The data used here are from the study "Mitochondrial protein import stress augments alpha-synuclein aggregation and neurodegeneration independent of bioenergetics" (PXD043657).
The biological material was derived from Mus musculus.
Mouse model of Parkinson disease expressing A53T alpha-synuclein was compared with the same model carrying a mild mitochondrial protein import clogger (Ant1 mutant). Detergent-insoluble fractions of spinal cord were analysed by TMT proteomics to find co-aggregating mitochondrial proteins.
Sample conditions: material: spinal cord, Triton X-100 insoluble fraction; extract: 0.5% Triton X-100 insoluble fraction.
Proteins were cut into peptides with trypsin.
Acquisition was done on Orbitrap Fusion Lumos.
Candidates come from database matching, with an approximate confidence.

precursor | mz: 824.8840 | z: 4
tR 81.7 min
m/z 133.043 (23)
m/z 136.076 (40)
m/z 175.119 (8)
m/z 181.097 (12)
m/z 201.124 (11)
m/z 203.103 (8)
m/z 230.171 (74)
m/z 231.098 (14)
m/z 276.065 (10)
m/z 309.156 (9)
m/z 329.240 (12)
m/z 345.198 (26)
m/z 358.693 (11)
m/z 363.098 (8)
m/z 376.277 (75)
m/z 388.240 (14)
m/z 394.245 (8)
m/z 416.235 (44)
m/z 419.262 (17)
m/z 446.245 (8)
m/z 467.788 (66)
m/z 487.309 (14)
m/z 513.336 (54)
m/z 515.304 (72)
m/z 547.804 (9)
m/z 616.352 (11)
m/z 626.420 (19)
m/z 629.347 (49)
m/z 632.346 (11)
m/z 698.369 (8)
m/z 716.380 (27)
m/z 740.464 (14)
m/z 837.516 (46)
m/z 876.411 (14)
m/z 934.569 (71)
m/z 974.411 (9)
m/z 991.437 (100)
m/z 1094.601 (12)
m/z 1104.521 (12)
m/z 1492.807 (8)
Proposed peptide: (tmt)-DAVNSC(cam)DITEYC(cam)TGDSGQC(cam)PPNLHK(tmt), high
PTMs: a TMT 6/10/11-plex tag on the N-terminus, carbamidomethylation on C6, carbamidomethylation on C12, carbamidomethylation on C19 and a TMT 6/10/11-plex tag on K25 | Bond coverage: 15 of 24 | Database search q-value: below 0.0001 | Protein match: Disintegrin and metalloproteinase domain-containing protein 23 (Adam23, Q9R1V7) | Precursor neutral mass: 3295.507 Da | Residues the ladder does not order: T9-Q18
Identified fragments:
133.043,imm. C(cam)
136.076,imm. Y
203.103,TE-CO internal
230.171,tag ion
231.098,TE internal
276.065,C(cam)D internal
309.156,PPN internal
345.198,b1
363.098,SC(cam)D internal
376.277,y1
388.240,a2
416.235,b2
419.262,y5^2+
467.788,y6^2+
487.309,a3
513.336,y2
515.304,b3
547.804,y7^2+
626.420,y3
629.347,b4
698.369,b5-H2O
716.380,b5
740.464,y4
837.516,y5
876.411,b6
934.569,y6
974.411,b7-NH3
991.437,b7
1094.601,y7
1104.521,b8